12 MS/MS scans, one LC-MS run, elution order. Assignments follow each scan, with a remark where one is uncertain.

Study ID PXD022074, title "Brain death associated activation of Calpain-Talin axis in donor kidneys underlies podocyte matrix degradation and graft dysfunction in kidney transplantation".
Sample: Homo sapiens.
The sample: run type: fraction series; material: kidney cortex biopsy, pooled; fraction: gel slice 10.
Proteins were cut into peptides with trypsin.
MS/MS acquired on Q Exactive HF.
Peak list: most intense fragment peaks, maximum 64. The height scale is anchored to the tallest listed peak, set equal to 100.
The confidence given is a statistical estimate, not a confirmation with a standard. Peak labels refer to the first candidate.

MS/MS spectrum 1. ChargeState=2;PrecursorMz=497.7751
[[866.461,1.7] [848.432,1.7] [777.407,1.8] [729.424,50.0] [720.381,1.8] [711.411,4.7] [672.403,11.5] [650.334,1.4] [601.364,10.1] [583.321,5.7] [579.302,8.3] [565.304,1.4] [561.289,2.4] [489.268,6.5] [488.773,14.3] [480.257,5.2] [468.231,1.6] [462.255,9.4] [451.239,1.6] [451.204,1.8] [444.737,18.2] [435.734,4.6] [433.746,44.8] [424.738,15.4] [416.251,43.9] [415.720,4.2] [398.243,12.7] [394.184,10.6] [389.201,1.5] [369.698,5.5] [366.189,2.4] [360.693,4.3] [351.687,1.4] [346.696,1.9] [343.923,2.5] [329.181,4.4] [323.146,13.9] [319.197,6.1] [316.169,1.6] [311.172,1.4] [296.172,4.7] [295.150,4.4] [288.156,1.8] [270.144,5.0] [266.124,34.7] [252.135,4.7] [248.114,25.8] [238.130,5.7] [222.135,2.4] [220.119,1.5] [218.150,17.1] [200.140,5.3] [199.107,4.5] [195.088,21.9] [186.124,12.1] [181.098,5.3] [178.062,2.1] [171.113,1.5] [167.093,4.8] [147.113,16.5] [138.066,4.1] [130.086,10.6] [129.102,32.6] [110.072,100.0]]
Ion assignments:
| m/z | ion |
|---|---|
| 110.072 | H immonium |
| 129.102 | y1-H2O+ |
| 130.086 | y1-NH3+ |
| 147.113 | y1+ |
| 167.093 | int(GH-CO) |
| 171.113 | int(PT-CO) |
| 181.098 | int(PT-H2O) |
| 186.124 | int(GK) |
| 195.088 | int(GH) |
| 199.107 | int(PT) |
| 200.140 | y2-H2O+ |
| 218.150 | y2+ |
| 238.130 | a3+ |
| 248.114 | b3-H2O+ |
| 252.135 | int(PTA-H2O) |
| 266.124 | b3+ |
| 270.144 | int(PTA) |
| 295.150 | a4+ |
| 319.197 | y3+ |
| 323.146 | b4+ |
| 366.189 | a5+ |
| 389.201 | b9++ |
| 394.184 | b5+ |
| 398.243 | y4-H2O+ |
| 415.720 | b10-H2O++ |
| 416.251 | y4+ |
| 424.738 | y9-H2O++ |
| 433.746 | y9++ |
| 451.204 | b6+ |
| 462.255 | y10++ |
| 488.773 | precursor-H2O++ |
| 561.289 | b7-H2O+ |
| 579.302 | b7+ |
| 601.364 | y6+ |
| 672.403 | y7+ |
| 711.411 | y8-H2O+ |
| 729.424 | y8+ |
| 777.407 | b9+ |
| 848.432 | b10+ |
Assignment: AGHGAGKPTAK (secure, 99%)
Source protein: Prolyl endopeptidase (PREP, P48147) | Precursor neutral mass: 993.536 Da

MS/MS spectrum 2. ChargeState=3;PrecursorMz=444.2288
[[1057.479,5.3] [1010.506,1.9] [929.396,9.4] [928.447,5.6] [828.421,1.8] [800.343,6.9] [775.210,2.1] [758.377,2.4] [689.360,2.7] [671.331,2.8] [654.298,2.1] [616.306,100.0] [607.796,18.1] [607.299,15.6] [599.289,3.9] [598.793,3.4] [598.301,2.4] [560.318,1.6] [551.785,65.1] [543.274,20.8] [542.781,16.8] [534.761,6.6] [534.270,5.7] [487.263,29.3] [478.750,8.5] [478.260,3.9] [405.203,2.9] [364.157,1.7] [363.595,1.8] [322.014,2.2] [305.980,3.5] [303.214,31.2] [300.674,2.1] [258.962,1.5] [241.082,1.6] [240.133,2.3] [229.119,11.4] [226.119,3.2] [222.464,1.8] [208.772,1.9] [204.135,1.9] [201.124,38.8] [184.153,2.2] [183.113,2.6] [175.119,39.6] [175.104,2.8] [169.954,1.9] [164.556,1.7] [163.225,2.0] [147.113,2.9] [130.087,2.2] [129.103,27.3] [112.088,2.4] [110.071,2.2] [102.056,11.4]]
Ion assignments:
| m/z | ion |
|---|---|
| 102.056 | E immonium |
| 112.088 | R-NH3 immonium |
| 175.119 | y1+ |
| 201.124 | a2+ |
| 229.119 | b2+ |
| 303.214 | y2+ |
| 478.260 | y7-H2O++ |
| 478.750 | y7-NH3++ |
| 487.263 | y7++ |
| 542.781 | y8-H2O++ |
| 543.274 | y8-NH3++ |
| 551.785 | y8++ |
| 560.318 | y4+ |
| 607.299 | y9-H2O++ |
| 607.796 | y9-NH3++ |
| 616.306 | y9++ |
| 689.360 | y5+ |
Assignment: VEEQREQEKR (secure, 99%)
Source protein: Actin-binding protein WASF2 (WASF2, Q9Y6W5) | Precursor neutral mass: 1329.665 Da

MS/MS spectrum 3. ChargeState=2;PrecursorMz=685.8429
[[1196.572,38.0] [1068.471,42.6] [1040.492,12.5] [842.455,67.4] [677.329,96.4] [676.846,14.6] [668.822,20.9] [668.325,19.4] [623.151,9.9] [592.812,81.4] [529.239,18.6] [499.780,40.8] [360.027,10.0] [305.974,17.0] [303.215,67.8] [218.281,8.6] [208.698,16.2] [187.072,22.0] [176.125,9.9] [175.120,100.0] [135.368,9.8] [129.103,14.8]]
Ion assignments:
| m/z | ion |
|---|---|
| 175.120 | y1+ |
| 176.125 | y1+ 13C |
| 187.072 | b2+ |
| 303.215 | y2+ |
| 499.780 | y8++ |
| 529.239 | b5+ |
| 592.812 | y10++ |
| 676.846 | precursor-H2O++ |
| 677.329 | precursor-NH3++ |
| 842.455 | y7+ |
| 1068.471 | b10+ |
| 1196.572 | b11+ |
Assignment: GEGERPAQNEKR (probable, 90%)
Source protein: Heterogeneous nuclear ribonucleoprotein M (HNRNPM, P52272) | Precursor neutral mass: 1369.671 Da

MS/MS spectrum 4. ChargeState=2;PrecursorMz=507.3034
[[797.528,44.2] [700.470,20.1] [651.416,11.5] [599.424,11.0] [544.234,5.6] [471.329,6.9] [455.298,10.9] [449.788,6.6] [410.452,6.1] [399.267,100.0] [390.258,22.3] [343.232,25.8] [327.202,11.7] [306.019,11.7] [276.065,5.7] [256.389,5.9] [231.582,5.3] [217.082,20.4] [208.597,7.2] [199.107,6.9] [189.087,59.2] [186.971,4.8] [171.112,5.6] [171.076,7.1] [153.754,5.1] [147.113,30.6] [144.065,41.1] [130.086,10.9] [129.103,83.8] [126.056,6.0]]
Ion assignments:
| m/z | ion |
|---|---|
| 129.103 | y1-H2O+ |
| 130.086 | y1-NH3+ |
| 147.113 | y1+ |
| 171.112 | int(TP-CO) |
| 189.087 | a2+ |
| 199.107 | int(TP) |
| 217.082 | b2+ |
| 327.202 | int(PTK) |
| 343.232 | y3+ |
| 390.258 | y7-H2O++ |
| 399.267 | y7++ |
| 449.788 | y8++ |
| 455.298 | int(PTKK) |
| 471.329 | y4+ |
| 599.424 | y5+ |
| 651.416 | int(PTKKPV) |
| 700.470 | y6+ |
| 797.528 | y7+ |
Assignment: DTPTKKPVK (secure, 99%)
Source protein: Exocyst complex component 7 (EXOC7, Q9UPT5) | Precursor neutral mass: 1012.592 Da

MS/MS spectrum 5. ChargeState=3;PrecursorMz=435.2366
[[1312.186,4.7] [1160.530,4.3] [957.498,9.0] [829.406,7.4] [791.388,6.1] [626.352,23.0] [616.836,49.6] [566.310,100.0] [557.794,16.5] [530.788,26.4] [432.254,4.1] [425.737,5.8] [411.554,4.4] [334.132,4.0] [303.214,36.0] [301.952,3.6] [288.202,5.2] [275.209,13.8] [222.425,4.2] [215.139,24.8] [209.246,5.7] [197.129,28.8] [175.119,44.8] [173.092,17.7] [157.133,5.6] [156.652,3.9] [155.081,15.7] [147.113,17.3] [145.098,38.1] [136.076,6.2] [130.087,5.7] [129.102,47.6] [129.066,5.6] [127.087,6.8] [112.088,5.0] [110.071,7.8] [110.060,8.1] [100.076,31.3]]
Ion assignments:
| m/z | ion |
|---|---|
| 112.088 | R-NH3 immonium |
| 145.098 | a2+ |
| 155.081 | b2-H2O+ |
| 173.092 | b2+ |
| 175.119 | y1+ |
| 303.214 | y2+ |
| 432.254 | y3+ |
| 530.788 | y8++ |
| 557.794 | y9-NH3++ |
| 566.310 | y9++ |
| 616.836 | y10++ |
| 791.388 | y6+ |
Assignment: ATAIRTEEEKR (secure, 99%)
Source protein: Merlin (NF2, P35240) | Precursor neutral mass: 1302.688 Da

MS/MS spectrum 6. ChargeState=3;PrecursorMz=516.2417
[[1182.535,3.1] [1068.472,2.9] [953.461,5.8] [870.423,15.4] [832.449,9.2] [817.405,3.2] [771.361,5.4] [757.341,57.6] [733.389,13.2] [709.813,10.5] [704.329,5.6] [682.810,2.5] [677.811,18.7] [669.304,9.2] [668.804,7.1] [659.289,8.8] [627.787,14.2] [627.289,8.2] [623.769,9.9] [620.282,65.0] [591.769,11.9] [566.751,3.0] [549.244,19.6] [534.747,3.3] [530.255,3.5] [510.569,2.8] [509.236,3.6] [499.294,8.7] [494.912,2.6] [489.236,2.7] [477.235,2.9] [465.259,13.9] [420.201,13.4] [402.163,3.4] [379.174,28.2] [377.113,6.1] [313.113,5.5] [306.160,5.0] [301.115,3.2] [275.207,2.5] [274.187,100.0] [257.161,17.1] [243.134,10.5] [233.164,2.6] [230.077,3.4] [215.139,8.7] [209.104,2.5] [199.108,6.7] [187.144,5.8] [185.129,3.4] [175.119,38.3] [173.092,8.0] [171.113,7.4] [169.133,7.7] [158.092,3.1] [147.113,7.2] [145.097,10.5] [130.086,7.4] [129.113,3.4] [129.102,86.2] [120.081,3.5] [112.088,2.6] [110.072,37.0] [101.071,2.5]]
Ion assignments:
| m/z | ion |
|---|---|
| 110.072 | H immonium |
| 112.088 | R-NH3 immonium |
| 129.113 | R immonium |
| 145.097 | int(TA-CO) |
| 158.092 | y1-NH3+ |
| 173.092 | int(TA) |
| 175.119 | y1+ |
| 209.104 | int(HA) |
| 230.077 | int(ND) |
| 301.115 | int(AND) |
| 306.160 | y2+ |
| 377.113 | int(NDM[Oxidation]) |
| 379.174 | y6++ |
| 402.163 | int(TAND) |
| 420.201 | y3+ |
| 477.235 | y8-CH4SO++ |
| 494.912 | precursor-CH4SO+++ |
| 509.236 | y8++ |
| 510.569 | precursor-NH3+++ |
| 530.255 | b5+ |
| 534.747 | y9-CH4SO++ |
| 549.244 | y4+ |
| 566.751 | y9++ |
| 591.769 | y10-CH4SO++ |
| 620.282 | y5+ |
| 623.769 | y10++ |
| 627.289 | y11-CH4SO++ |
| 659.289 | y11++ |
| 677.811 | y12-CH4SO++ |
| 709.813 | y12++ |
| 757.341 | y6+ |
| 870.423 | y7+ |
| 953.461 | y8-CH4SO+ |
| 1182.535 | y10-CH4SO+ |
Assignment: KTANDM[Oxidation]IHAENMR (secure, 99%)
Source protein: Moesin (MSN, P26038) | Precursor neutral mass: 1545.703 Da

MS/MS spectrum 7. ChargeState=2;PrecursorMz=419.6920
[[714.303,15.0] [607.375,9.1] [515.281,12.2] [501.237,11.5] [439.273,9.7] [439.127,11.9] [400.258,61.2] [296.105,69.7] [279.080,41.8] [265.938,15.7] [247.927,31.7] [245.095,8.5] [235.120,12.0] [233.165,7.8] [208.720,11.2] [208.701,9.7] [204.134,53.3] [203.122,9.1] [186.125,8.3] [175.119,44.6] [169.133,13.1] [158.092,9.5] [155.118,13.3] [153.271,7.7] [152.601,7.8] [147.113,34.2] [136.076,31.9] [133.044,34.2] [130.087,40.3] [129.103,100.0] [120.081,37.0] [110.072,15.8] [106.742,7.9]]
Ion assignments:
| m/z | ion |
|---|---|
| 129.103 | y1-H2O+ |
| 130.087 | y1-NH3+ |
| 133.044 | a1+ |
| 136.076 | Y immonium |
| 147.113 | y1+ |
| 186.125 | y2-H2O+ |
| 204.134 | y2+ |
| 296.105 | a2+ |
| 400.258 | y4+ |
| 439.127 | b3+ |
| 515.281 | y5+ |
Assignment: C[Carbamidomethyl]YDPVGK (favoured, 65%); else another sequence or form (outside chance, 35%)
Precursor neutral mass: 837.369 Da

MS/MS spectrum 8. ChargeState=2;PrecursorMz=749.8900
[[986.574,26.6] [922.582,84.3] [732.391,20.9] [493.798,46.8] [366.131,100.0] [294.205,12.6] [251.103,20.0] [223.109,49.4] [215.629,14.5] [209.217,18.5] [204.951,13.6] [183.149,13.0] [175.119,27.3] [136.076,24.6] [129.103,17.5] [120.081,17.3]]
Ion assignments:
| m/z | ion |
|---|---|
| 120.081 | F immonium |
| 136.076 | Y immonium |
| 175.119 | y1+ |
| 223.109 | a2+ |
| 251.103 | b2+ |
| 366.131 | b3+ |
| 493.798 | y9++ |
| 922.582 | y9-CH4SO+ |
| 986.574 | y9+ |
Assignment: SYDFPIGM[Oxidation]GIVKR (probable, 90%)
Source protein: Solute carrier family 23 member 1 (SLC23A1, Q9UHI7) | Precursor neutral mass: 1497.765 Da

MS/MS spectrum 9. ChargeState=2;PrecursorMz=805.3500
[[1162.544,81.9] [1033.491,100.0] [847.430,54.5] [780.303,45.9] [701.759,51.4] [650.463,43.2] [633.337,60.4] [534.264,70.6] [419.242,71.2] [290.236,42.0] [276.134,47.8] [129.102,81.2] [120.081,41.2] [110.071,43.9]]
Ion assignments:
| m/z | ion |
|---|---|
| 419.242 | y3+ |
| 534.264 | y4+ |
| 633.337 | y5+ |
| 847.430 | y7+ |
| 1033.491 | y9+ |
| 1162.544 | y10+ |
Assignment: ATDC[Carbamidomethyl]EGEDVVDMLR (probable, 90%)
Source protein: Hexokinase HKDC1 (HKDC1, Q2TB90) | Precursor neutral mass: 1608.685 Da

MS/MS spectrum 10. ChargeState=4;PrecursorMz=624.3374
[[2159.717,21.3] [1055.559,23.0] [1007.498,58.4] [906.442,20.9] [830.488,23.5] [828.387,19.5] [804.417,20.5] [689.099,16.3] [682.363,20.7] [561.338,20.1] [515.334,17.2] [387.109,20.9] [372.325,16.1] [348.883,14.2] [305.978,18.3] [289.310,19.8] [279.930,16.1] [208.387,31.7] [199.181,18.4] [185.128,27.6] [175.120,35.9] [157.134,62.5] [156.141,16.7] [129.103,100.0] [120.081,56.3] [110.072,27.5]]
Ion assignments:
| m/z | ion |
|---|---|
| 120.081 | F immonium |
| 157.134 | a2+ |
| 175.120 | y1+ |
| 185.128 | b2+ |
| 561.338 | y5+ |
| 682.363 | y12++ |
| 804.417 | y14++ |
| 906.442 | y8+ |
| 1007.498 | y9+ |
| 1055.559 | y18++ |
Assignment: LAAELNKFMLEKVTEDTSSVLR (probable, 90%)
Source protein: Propionyl-CoA carboxylase alpha chain, mitochondrial (PCCA, P05165) | Precursor neutral mass: 2493.320 Da

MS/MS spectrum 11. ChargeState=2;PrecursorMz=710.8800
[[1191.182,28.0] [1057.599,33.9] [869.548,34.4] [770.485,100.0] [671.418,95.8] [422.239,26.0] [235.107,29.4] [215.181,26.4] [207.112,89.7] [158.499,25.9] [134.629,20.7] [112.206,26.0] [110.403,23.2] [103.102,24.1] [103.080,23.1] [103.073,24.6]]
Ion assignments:
| m/z | ion |
|---|---|
| 207.112 | a2+ |
| 235.107 | b2+ |
| 671.418 | y7+ |
| 770.485 | y8+ |
| 869.548 | y9+ |
Assignment: SFEGMVVAALLAGR (probable, 90%)
Source protein: Trophoblast glycoprotein (TPBG, Q13641) | Precursor neutral mass: 1419.745 Da

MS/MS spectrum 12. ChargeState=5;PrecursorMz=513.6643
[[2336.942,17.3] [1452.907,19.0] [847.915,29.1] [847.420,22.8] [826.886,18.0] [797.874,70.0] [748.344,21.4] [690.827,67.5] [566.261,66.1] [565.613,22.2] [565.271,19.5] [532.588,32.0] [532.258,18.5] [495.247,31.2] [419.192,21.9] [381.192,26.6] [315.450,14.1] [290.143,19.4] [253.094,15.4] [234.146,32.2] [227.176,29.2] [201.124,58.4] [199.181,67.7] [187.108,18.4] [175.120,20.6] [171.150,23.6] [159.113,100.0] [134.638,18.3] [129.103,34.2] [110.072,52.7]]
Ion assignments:
| m/z | ion |
|---|---|
| 110.072 | H immonium |
| 159.113 | int(SV-CO) |
| 175.120 | y1+ |
| 187.108 | int(SV) |
| 199.181 | a2+ |
| 201.124 | int(IS) |
| 227.176 | b2+ |
| 253.094 | int(DH) |
| 290.143 | y2+ |
| 419.192 | y3+ |
| 532.258 | y12+++ |
| 532.588 | y12+++ 13C |
| 565.271 | y13+++ |
| 566.261 | y4+ |
| 690.827 | y10++ |
| 748.344 | y11++ |
| 797.874 | y12++ |
| 847.420 | y13++ |
| 847.915 | y13++ 13C |
Assignment: LISVETDIVVDHYKEEKFEDR (probable, 90%)
Source protein: Heat shock protein 75 kDa, mitochondrial (TRAP1, Q12931) | Precursor neutral mass: 2563.285 Da